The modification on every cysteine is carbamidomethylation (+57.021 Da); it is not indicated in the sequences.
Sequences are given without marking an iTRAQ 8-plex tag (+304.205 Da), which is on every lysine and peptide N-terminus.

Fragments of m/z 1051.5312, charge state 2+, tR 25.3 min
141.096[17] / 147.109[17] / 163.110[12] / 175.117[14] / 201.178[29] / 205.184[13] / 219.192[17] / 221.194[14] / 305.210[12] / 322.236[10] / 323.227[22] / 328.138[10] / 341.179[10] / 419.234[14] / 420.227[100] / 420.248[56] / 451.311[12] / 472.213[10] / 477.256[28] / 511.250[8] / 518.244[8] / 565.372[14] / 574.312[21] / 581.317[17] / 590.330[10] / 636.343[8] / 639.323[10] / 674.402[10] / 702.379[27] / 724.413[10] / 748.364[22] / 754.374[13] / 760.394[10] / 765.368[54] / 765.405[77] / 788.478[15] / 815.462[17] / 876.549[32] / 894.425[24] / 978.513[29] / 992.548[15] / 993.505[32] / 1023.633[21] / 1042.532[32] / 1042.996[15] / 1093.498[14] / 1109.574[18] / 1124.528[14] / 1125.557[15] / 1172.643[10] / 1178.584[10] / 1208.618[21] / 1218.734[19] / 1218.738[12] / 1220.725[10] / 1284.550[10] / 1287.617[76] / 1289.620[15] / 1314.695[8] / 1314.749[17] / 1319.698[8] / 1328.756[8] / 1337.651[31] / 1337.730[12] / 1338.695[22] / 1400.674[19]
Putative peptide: DGPQLYMVEPSGVSYR
Estimated probability: 0.99
Mass error: +1.0 ppm; Share of listed intensity explained: 39%; Precursor neutral mass: 2101.048 Da; Residues whose order the peaks leave open: P10-Y15
Interpreted peaks: 1287.617 [y11+], 420.248 [b1+], 993.505 [y9+], 1042.532 [prec-H2O++], 1337.651 [b9+], 978.513 [b6+], 477.256 [b2+], 702.379 [b4+], 894.425 [y8+], 748.364 [y7-NH3+], 1208.618 [b8+], 574.312 [b3+], 1400.674 [y12+], 1109.574 [b7+], 815.462 [b5+], 1042.996 [prec-NH3++], 175.117 [y1+], 1124.528 [y10+], 305.210 [cleaved tag], 341.179 [int PSGV]

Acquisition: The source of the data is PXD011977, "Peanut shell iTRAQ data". In terms of species, the sample is from Arachis hypogaea. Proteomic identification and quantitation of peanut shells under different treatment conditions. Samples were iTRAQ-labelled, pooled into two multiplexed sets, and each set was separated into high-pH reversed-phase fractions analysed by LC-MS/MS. Conditions of this sample: run type: fraction series; material: shell; extract: high-pH reversed-phase peptide fraction; itraq channels: mixed treatment conditions. The protease used was trypsin. The spectra were recorded on TripleTOF 5600.